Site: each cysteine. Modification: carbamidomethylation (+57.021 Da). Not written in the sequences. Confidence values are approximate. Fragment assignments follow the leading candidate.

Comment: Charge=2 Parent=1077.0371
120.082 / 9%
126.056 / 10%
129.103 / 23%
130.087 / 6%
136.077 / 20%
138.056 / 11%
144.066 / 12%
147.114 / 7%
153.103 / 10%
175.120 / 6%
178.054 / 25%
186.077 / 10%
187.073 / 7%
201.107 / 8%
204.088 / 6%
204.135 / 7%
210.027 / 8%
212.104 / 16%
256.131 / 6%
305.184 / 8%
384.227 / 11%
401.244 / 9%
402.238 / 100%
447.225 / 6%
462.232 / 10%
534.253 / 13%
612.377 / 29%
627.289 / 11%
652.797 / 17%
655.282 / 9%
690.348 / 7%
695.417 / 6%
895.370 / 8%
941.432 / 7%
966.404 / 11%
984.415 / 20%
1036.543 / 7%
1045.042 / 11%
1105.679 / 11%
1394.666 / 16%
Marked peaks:
147.114 y1 +K
305.184 y3 +GT
402.238 y4 +P
612.377 y6 +PL
655.282 b6
984.415 b10
1394.666 b14
129.103 y1-H2O
130.087 y1-NH3
384.227 y4-H2O
695.417 y7-CH4SO
895.370 b9-H2O
966.404 b10-H2O
627.289 a6
1045.042 precursor-CH4SO++
256.131 int SAP
Possible peptides:
1. TSNSQHGNSAPSLLM(+15.99)PLPGTK, probability 0.90
PTMs: oxidation on M15 | Calculated mass: 2152.0583 Da | Error: +0.6 ppm | Cleavages seen: 7 of 20 | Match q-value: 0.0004 | From protein: Synergin gamma (SYNRG, Q9UMZ2) | Measured neutral mass: 2152.060 Da | Residues whose order the peaks leave open: T1-H6, G7-A10, P11-L14, P16-L17, G19-T20

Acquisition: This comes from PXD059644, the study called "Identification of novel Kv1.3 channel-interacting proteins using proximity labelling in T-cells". The sample comes from Homo sapiens. Proximity-labelling proteomics to find proteins interacting with the Kv1.3 potassium channel in Jurkat T cells. TurboID was fused to the N or C terminus of Kv1.3, or to a C-terminal fusion lacking the PDZ-binding motif, and stably expressed. Biotinylated proteins (streptavidin pull-down) and whole-cell proteomes were compared with untransduced control cells (n=3 per group). Sample details: strain: Jurkat clone E6-1; material: cells; medium: RPMI-1640 with 10% FBS. Protease for the digest: trypsin. Instrument: Q Exactive. Peaks come from MaxQuant's processed lists, in which most multiply charged fragments are given as 1+.